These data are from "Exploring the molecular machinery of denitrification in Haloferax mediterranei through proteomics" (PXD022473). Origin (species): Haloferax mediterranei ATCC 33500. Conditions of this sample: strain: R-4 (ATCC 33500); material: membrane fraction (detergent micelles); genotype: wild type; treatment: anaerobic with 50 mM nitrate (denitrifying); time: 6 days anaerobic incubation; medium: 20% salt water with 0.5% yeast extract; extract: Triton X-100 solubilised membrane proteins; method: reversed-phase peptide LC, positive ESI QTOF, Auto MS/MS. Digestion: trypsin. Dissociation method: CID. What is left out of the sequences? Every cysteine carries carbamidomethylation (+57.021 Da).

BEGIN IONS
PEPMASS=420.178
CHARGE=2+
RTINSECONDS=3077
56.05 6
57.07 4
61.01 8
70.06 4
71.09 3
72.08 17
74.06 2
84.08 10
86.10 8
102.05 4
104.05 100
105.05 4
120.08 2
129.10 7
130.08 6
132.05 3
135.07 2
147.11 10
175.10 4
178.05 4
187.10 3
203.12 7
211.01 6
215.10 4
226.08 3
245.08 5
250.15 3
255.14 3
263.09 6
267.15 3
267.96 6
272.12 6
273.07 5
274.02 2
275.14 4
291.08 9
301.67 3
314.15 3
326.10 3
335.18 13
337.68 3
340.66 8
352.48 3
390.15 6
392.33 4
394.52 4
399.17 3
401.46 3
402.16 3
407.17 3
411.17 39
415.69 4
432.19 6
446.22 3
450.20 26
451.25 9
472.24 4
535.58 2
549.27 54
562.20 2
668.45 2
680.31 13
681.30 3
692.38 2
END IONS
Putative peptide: [Formyl]-MMVDGMK (confidence 0.80)
Peak assignments: {"72.08": "imm. V", "84.08": "imm. K-NH3", "104.05": "imm. M", "129.10": "y1-H2O", "130.08": "y1-NH3", "132.05": "a1", "147.11": "y1", "263.09": "a2", "272.12": "int VDG", "273.07": "b2-H2O", "275.14": "y5²⁺", "291.08": "b2", "335.18": "y3", "340.66": "y6²⁺", "390.15": "b3", "411.17": "parent-H2O²⁺", "432.19": "y4-H2O", "450.20": "y4", "549.27": "y5", "562.20": "b5", "680.31": "y6"}